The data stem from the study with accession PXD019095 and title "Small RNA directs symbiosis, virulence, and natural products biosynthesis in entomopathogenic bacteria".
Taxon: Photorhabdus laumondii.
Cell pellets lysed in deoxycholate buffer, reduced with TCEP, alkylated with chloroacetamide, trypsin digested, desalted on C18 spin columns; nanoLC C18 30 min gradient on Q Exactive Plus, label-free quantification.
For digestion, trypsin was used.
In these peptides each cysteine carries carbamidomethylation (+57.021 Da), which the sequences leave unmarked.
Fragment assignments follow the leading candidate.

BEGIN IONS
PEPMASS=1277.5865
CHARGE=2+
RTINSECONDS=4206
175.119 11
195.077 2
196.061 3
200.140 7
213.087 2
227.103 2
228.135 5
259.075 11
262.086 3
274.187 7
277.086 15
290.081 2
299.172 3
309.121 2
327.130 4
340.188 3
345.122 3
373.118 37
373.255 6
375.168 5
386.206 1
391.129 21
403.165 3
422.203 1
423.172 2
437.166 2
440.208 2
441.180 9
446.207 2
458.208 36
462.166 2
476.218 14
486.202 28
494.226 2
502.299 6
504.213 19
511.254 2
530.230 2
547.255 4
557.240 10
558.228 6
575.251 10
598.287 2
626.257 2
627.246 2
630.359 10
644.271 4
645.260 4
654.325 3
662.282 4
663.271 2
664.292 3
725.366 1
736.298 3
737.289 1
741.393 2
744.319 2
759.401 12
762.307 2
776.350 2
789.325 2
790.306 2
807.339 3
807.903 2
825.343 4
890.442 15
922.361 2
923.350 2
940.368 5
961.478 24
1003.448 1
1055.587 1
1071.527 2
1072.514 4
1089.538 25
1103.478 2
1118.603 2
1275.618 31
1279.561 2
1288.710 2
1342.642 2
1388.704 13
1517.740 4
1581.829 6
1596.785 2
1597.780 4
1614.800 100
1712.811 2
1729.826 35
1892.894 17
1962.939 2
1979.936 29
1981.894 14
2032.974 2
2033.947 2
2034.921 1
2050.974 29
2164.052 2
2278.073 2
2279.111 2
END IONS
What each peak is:
| m/z | ion |
|---|---|
| 175.12 | y(1) |
| 200.14 | NI-CO internal |
| 213.09 | b(2)-CH4SO |
| 227.10 | PE internal |
| 228.14 | NI internal |
| 259.08 | b(2)-H2O |
| 262.09 | M[+15.9949]N internal |
| 274.19 | y(2) |
| 277.09 | b(2) |
| 299.17 | NIA internal |
| 327.13 | b(3)-CH4SO |
| 340.19 | PEL internal |
| 373.12 | b(3)-H2O |
| 373.26 | y(3) |
| 375.17 | M[+15.9949]NI internal |
| 386.21 | NIAS internal |
| 391.13 | b(3) |
| 437.17 | ASYD internal |
| 446.21 | M[+15.9949]NIA internal |
| 476.22 | a(4) |
| 486.20 | b(4)-H2O |
| 502.30 | y(4) |
| 504.21 | b(4) |
| 511.25 | b(5)-CH4SO |
| 547.26 | a(5) |
| 557.24 | b(5)-H2O |
| 558.23 | b(5)-NH3 |
| 575.25 | b(5) |
| 598.29 | b(6)-CH4SO |
| 630.36 | y(5) |
| 644.27 | b(6)-H2O |
| 645.26 | b(6)-NH3 |
| 654.33 | PELWQ internal |
| 662.28 | b(6) |
| 725.37 | PELWQA internal |
| 741.39 | y(6)-H2O |
| 759.40 | y(6) |
| 807.34 | b(7)-H2O |
| 807.90 | y(13)++ |
| 825.34 | b(7) |
| 890.44 | y(7) |
| 922.36 | b(8)-H2O |
| 923.35 | b(8)-NH3 |
| 940.37 | b(8) |
| 961.48 | y(8) |
| 1071.53 | y(9)-H2O |
| 1072.51 | y(9)-NH3 |
| 1089.54 | y(9) |
| 1275.62 | y(10) |
| 1279.56 | b(11) |
| 1388.70 | y(11) |
| 1517.74 | y(12) |
| 1596.79 | y(13)-H2O |
| 1597.78 | y(13)-NH3 |
| 1614.80 | y(13) |
| 1712.81 | y(14)-NH3 |
| 1729.83 | y(14) |
| 1892.89 | y(15) |
| 1979.94 | y(16) |
| 2033.95 | y(17)-NH3 |
| 2034.92 | y(17)-NH3 isotope |
| 2050.97 | y(17) |
| 2164.05 | y(18) |
| 2278.07 | y(19) |
| 2279.11 | y(19) isotope |
Plausible peptides:
- EM[+15.9949]NIASYDPELWQAMEQEVVR [secure, 99%]
Molecular formula: C110H168N28O38S2; Mass error: +2.7 ppm; Intensity explained: 84%; Cleavages seen: 19 of 20; Species: Photorhabdus laumondii; Neutral mass: 2553.158 Da